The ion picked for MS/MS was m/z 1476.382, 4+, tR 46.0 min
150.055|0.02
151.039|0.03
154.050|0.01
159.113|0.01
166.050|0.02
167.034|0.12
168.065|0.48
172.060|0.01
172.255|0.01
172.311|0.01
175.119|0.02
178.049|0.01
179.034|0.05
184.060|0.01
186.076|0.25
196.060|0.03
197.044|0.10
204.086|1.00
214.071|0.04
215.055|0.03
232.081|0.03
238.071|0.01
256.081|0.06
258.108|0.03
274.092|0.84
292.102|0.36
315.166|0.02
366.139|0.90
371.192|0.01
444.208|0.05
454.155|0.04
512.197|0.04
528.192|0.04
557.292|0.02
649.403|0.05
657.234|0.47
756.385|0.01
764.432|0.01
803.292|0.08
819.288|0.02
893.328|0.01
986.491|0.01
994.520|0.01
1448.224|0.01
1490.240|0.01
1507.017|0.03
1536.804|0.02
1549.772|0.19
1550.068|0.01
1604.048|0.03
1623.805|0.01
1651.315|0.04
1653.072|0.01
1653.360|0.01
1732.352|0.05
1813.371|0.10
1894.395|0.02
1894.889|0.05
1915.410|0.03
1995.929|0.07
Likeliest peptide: SVQEIQATFFYFTPN[+3007.0580]KTEDTIFLR
Reliability: fairly confident
PTMs: an N-glycan of composition HexNAc5Hex6Fuc1NeuAc3 on N15; Theoretical neutral mass: 5901.5070 Da; Bond coverage: 8 of 23; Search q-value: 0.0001; Measured neutral mass: 5901.499 Da; Order not shown by the fragments: S1-Q3, Q6-A7, T8-K16, T17-E18, T20-L23
Matched peaks: 159.11: a2; 168.07: ox HexNAc-2H2O; 175.12: y1; 186.08: ox HexNAc-H2O; 204.09: ox HexNAc; 258.11: int(QE); 274.09: ox NeuAc-H2O; 292.10: ox NeuAc; 315.17: b3; 366.14: ox HexHexNAc; 371.19: int(QEI); 444.21: b4; 512.20: ox HexHexNAcFuc; 528.19: ox Hex2HexNAc; 557.29: b5; 649.40: y5; 657.23: ox HexHexNAcNeuAc; 756.39: b7; 764.43: y6; 986.49: b9-H2O; 994.52: y8; 1448.22: Y0^2+; 1549.77: Y1^2+; 1651.32: Y2^2+; 1813.37: Y4^2+; 1894.40: Y5^2+; 1894.89: Y5^2+ isotope

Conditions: The sample: material: plasma. Protease for the digest: trypsin. The technique used to fragment the peptides was HCD.